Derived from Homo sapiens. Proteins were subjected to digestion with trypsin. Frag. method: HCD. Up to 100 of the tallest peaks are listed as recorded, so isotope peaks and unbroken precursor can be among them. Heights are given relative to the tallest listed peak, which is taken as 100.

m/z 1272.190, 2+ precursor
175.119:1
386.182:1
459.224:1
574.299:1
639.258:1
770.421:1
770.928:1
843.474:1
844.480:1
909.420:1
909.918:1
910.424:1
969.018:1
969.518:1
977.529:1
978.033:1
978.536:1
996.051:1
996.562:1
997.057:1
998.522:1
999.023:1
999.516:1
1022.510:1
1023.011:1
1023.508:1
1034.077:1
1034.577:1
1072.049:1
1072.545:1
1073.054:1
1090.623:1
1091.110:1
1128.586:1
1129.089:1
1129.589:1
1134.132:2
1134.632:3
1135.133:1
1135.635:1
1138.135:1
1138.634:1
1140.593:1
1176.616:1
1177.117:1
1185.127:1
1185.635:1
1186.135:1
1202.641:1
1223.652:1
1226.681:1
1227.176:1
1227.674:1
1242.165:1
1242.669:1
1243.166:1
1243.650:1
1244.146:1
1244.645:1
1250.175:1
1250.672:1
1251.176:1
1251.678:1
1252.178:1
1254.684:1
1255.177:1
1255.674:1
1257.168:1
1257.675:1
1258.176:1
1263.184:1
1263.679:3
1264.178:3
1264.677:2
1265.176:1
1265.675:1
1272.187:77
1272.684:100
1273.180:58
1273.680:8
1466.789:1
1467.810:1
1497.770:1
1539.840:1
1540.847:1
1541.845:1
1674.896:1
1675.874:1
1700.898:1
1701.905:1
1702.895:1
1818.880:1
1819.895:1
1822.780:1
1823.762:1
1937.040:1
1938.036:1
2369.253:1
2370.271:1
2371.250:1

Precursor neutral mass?
By the relation M = (m/z − 1.00728) × 2, M is 2542.365 Da.

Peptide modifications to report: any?
Yes, modified as follows: carbamidomethylation on C15.

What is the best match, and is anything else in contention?
- FESILPRPHASIMFC[+57.0215]TVGVLLR - confident, 99%

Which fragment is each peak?
1272.684  parent++ iso1
1272.187  parent++
1273.180  parent++ iso2
1273.680  parent++ iso3
1264.178  parent-NH3++ iso1
1134.632  y(20)++ iso1
1263.679  parent-NH3++
1134.132  y(20)++
1264.677  parent-NH3++ iso2
1135.133  y(20)++ iso2
175.119  y(1)+
1263.184  parent-H2O++
1700.898  y(15)+
1265.176  parent-NH3++ iso3
843.474  b(7)+
1701.905  y(15)+ iso1
977.529  y(17)++
2370.271  b(21)+ iso1
1072.049  b(19)++
978.033  y(17)++ iso1
1072.545  b(19)++ iso1
1022.510  b(18)++
1128.586  b(20)++
1023.011  b(18)++ iso1
969.018  y(17)-NH3++
1129.089  b(20)++ iso1
2369.253  b(21)+
844.480  b(7)+ iso1
969.518  y(17)-NH3++ iso1
1129.589  b(20)++ iso2
1938.036  y(17)-NH3+ iso1
1185.635  b(21)++ iso1
1937.040  y(17)-NH3+
1466.789  y(13)+
1073.054  b(19)++ iso2
1176.616  b(21)-NH3++
1702.895  y(15)+ iso2
1034.577  y(18)++ iso1
1135.635  y(20)++ iso3
1185.127  b(21)++
1186.135  b(21)++ iso2
1090.623  y(19)++
459.224  b(4)-H2O+
978.536  y(17)++ iso2
1177.117  b(21)-NH3++ iso1
1034.077  y(18)++
1023.508  b(18)++ iso2

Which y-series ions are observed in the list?
y1, y13, y15, y17, y18, y19 and y20.

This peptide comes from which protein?
ATP-dependent RNA helicase A (DHX9, Q08211), residues 475 to 496.